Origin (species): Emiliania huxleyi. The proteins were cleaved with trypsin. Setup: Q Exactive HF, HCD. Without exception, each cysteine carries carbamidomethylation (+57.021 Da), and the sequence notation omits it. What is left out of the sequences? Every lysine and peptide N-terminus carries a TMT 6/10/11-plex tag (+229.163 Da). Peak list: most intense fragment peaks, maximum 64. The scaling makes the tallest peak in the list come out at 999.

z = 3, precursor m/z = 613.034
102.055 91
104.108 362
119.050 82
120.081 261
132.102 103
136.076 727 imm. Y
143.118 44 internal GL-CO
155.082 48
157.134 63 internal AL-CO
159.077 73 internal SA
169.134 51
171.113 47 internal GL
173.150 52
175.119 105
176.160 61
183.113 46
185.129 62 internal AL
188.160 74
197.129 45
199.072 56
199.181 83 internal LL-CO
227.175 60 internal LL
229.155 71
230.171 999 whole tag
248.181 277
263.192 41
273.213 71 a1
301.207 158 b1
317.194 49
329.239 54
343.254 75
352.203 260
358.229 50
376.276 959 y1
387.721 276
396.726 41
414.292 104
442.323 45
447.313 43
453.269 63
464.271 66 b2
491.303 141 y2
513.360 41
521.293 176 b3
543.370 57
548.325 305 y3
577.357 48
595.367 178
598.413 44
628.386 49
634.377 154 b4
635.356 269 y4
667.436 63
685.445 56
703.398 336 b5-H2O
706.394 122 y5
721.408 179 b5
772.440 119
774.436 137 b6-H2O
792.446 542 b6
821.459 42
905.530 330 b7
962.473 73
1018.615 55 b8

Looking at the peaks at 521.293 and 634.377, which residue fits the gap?
The separation is 113.084, consistent with leucine or isoleucine (L/I) at residue mass 113.084.

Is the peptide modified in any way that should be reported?
None to report.

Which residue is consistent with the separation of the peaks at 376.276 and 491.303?
The spacing of 115.027 matches aspartate (D), whose residue mass is 115.027.

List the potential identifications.
AYGLSALLLASGDK (prob. 99%)

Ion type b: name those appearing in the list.
b1, b2, b3, b4, b5, b6, b7 and b8.

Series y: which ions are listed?
y1, y2, y3, y4 and y5.

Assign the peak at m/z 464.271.
Ion: b2. m/z: 464.271. Corresponds to the first 2 residues (AY), charge 1+.